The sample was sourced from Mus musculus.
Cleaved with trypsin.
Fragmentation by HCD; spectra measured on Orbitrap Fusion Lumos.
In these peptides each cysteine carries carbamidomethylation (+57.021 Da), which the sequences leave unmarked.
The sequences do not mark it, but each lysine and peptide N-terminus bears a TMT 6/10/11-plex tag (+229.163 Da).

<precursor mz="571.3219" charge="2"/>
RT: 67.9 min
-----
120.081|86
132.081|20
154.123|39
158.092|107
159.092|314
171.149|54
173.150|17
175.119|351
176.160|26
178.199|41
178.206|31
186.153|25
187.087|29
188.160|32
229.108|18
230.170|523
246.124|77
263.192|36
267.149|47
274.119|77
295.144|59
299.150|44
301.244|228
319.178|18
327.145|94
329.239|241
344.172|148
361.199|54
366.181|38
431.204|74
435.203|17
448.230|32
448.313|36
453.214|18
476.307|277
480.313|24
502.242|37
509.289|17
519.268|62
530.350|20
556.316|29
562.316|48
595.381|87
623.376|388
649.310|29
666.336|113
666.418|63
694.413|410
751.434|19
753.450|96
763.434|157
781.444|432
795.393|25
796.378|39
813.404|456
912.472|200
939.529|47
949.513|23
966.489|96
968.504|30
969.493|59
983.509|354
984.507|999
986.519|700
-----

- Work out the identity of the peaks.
  y1 +R = 175.119; y2 +W = 361.199; y3 +S = 448.230; y4 +A = 519.268; y5 +F = 666.336; y6 +F = 813.404; b1 +V = 329.239; b2 +F = 476.307; b3 +F = 623.376; b4 +A = 694.413; b5 +S = 781.444; y1-NH3 = 158.092; y2-NH3 = 344.172; y3-NH3 = 431.204; y4-NH3 = 502.242; y5-NH3 = 649.310; y6-H2O = 795.393; y6-NH3 = 796.378; b5-H2O = 763.434; b6-H2O = 949.513; a1 = 301.244; a2 = 448.313; a3 = 595.381; a4 = 666.418; a5 = 753.450; p-H2O++ = 562.316; internal-SW-CO = 246.124; internal-FF-CO = 267.149; internal-SW = 274.119; internal-FF = 295.144; internal-FFA = 366.181; internal-FFAS = 453.214; imm(F) = 120.081; imm(W) = 159.092; tag ion = 230.170

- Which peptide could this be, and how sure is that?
  VFFASWR
Confidence: 0.99
Other possibilities: n/a

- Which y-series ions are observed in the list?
  y1, y2, y3, y4, y5 and y6.

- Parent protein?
  Eosinophil peroxidase (Epx, P49290), residues 503 to 509; the same sequence is also encoded elsewhere (other genes: 1).